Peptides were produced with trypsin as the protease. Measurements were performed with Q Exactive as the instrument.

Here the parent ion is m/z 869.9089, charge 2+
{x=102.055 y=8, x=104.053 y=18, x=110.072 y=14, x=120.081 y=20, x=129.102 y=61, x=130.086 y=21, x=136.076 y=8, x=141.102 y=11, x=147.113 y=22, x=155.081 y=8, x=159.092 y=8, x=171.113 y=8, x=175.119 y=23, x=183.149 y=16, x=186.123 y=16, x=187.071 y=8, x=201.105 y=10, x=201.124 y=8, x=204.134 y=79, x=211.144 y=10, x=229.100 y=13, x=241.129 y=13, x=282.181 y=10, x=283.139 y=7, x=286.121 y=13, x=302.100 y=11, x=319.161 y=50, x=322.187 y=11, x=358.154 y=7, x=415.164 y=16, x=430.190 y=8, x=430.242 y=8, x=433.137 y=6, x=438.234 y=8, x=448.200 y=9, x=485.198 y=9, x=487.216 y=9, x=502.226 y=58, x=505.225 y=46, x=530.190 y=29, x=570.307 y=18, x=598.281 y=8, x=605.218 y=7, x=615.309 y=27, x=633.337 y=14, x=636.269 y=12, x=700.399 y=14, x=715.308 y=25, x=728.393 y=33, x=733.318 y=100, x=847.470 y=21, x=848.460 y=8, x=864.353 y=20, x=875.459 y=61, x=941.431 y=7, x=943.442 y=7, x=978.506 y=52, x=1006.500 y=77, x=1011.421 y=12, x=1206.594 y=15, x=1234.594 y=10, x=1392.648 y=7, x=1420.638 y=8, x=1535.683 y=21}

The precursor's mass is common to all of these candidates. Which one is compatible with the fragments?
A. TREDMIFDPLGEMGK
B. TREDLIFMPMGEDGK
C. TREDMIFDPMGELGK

Answer: B
Matched ions (b and y): 4 for A, 17 for B and 4 for C.

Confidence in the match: near certain
Explained peaks:
ion	m/z
imm(E)	102.055
imm(M)	104.053
imm(F)	120.081
y1-H2O+	129.102
y1-NH3+	130.086
y1+	147.113
y2-H2O+	186.123
GE internal	187.071
MP-CO internal	201.105
y2+	204.134
MP internal	229.100
b2-NH3+	241.129
PMG internal	286.121
GED internal	302.100
y3+	319.161
y7-H2O++	358.154
PMGE internal	415.164
y4-H2O+	430.190
MGED internal	433.137
b7++	438.234
y4+	448.200
b4-NH3+	485.198
y5-H2O+	487.216
b4+	502.226
y5+	505.225
PMGED internal	530.190
b5-NH3+	598.281
b5+	615.309
y6+	636.269
a6+	700.399
y7-H2O+	715.308
b6+	728.393
y7+	733.318
a7+	847.470
y8+	864.353
b7+	875.459
a8+	978.506
b8+	1006.500
y9+	1011.421
a10+	1206.594
b10+	1234.594
b13+	1535.683